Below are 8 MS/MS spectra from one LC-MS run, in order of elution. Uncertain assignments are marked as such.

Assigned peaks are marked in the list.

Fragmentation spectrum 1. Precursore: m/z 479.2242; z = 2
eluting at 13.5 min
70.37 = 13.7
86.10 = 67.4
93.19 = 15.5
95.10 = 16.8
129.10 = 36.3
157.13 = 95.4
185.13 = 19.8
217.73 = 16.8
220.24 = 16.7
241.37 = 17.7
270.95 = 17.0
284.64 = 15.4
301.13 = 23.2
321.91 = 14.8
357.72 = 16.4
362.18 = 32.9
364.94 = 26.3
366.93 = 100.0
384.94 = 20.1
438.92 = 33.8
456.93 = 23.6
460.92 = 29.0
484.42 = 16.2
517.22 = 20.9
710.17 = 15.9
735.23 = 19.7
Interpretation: none found

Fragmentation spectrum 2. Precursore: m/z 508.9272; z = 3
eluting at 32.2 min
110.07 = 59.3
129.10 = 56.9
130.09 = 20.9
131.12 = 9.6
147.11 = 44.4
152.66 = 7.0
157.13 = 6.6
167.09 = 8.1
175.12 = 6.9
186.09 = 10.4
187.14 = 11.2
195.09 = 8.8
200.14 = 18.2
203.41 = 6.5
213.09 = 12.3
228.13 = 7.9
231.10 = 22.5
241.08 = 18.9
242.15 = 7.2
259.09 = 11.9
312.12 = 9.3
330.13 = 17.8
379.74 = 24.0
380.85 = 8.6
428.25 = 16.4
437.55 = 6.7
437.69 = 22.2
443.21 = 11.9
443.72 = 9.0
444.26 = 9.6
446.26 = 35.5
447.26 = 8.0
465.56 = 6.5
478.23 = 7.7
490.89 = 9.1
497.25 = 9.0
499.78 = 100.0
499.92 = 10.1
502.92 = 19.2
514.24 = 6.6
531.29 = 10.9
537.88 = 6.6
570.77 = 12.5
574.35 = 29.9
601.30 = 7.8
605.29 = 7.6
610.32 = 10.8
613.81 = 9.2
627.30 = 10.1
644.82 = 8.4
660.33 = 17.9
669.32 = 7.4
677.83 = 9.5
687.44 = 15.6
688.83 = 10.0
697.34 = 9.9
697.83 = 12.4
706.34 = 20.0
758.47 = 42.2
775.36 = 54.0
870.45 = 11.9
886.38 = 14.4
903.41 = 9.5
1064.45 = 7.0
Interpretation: no peptide assigned

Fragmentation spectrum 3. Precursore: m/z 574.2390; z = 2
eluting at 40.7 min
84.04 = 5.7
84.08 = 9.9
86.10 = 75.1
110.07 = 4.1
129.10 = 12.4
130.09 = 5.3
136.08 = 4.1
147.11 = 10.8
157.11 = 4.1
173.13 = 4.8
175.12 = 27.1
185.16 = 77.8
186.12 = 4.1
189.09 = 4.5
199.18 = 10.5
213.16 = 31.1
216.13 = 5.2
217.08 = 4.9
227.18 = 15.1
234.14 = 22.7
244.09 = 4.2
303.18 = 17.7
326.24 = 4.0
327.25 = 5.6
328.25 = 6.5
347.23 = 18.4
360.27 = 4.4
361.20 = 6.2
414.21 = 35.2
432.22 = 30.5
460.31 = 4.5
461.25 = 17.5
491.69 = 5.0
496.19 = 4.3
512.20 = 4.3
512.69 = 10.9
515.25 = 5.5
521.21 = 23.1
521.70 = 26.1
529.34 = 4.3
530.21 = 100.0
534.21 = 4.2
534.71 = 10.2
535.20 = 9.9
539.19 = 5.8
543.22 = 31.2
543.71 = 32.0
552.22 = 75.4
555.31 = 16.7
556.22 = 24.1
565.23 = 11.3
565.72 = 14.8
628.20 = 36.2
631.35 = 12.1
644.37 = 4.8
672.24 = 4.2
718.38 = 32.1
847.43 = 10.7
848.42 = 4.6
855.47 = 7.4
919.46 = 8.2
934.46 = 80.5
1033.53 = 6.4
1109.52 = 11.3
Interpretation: unknown
Several fragments fit a peptide of similar m/z: IVSESGIGAGTR, charge 2, m/z 573.81; its peaks: y1 175.12, b2 213.16, y5 461.25, y7 631.35, y8 718.38, y9 847.43, y10 934.46, y11 1033.53

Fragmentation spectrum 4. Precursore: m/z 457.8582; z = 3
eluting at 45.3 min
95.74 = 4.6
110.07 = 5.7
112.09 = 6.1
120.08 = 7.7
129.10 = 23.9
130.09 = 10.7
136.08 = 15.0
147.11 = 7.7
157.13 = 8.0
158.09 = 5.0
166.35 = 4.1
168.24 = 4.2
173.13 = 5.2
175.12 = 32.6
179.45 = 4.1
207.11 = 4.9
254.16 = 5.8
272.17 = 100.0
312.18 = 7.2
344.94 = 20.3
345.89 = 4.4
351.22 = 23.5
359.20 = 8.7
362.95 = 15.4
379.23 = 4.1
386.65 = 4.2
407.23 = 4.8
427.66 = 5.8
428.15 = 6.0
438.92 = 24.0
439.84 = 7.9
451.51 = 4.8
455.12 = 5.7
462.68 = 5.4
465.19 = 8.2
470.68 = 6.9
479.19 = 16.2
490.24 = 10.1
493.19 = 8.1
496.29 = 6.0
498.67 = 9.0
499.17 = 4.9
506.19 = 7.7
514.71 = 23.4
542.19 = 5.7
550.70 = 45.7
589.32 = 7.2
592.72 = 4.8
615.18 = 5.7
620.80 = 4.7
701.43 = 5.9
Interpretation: none found

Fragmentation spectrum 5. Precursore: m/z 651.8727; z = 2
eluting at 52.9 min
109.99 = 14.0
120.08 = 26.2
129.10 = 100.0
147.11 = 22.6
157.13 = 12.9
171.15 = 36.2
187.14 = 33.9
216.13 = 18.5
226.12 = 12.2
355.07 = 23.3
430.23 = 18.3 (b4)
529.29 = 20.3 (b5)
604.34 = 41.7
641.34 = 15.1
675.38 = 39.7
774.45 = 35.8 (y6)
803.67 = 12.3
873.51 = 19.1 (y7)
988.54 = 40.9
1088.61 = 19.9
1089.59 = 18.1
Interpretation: NTLTVKDIKDR [speculative, 35%]

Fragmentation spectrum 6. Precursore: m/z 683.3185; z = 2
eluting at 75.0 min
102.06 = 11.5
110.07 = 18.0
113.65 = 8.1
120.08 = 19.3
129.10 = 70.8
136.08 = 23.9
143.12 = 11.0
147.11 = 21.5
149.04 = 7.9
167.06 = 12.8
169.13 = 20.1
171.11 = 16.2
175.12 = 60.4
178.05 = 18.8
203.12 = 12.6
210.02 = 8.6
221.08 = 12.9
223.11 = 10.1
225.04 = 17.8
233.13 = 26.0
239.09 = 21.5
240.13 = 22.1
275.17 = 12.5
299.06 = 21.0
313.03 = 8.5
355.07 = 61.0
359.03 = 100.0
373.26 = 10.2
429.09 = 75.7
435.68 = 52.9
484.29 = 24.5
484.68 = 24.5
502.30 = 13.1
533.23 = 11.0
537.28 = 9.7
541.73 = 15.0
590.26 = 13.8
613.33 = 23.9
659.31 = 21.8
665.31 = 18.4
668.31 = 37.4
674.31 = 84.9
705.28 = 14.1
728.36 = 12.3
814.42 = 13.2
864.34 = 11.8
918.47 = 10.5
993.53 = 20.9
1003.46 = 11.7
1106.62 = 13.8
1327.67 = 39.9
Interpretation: no reliable match

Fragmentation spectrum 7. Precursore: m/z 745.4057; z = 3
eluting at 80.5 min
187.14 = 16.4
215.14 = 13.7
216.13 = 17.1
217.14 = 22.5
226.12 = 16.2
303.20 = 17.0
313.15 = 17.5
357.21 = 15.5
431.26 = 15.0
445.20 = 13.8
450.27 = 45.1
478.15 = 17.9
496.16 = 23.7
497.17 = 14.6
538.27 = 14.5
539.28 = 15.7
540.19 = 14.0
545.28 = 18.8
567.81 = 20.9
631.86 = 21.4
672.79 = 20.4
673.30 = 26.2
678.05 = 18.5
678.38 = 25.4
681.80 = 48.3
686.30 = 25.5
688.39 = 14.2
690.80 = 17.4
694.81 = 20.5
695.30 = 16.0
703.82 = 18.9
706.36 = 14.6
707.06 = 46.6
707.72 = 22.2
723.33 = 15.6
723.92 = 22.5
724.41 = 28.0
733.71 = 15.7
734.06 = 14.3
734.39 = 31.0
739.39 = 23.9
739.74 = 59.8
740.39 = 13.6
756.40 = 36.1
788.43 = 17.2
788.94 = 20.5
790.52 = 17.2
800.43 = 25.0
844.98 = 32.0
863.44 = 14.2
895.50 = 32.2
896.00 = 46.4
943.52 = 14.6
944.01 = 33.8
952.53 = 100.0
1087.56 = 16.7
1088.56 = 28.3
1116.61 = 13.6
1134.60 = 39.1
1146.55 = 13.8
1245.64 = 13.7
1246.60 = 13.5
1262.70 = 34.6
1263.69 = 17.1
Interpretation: unknown

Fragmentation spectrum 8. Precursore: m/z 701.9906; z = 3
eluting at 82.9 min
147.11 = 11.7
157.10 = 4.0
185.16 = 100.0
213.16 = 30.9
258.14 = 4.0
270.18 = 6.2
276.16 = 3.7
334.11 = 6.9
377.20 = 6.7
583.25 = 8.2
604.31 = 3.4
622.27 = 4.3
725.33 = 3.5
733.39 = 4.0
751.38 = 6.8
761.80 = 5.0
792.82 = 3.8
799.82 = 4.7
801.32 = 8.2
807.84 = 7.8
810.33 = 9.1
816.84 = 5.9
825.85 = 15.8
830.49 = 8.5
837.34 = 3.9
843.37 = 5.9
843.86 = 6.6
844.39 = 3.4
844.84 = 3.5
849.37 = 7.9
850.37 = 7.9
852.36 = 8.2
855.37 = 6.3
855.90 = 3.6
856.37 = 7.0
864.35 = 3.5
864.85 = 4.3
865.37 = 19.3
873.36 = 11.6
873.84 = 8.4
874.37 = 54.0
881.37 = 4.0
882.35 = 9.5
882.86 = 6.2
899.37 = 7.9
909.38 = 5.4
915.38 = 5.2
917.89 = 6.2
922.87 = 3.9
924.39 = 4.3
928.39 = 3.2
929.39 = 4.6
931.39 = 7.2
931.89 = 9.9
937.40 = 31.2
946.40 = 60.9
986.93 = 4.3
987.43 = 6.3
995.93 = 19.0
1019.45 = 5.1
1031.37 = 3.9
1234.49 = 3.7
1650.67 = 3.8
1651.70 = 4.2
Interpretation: unassigned

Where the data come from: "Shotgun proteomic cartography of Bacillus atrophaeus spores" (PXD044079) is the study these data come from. Species: Bacillus atrophaeus ATCC 9372. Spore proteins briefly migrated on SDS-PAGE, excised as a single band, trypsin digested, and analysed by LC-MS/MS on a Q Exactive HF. Conditions of this sample: strain: ATCC 9372; material: spores; extract: SDS-PAGE single band, trypsin digest. The proteins had been digested by trypsin. Run on Q Exactive HF.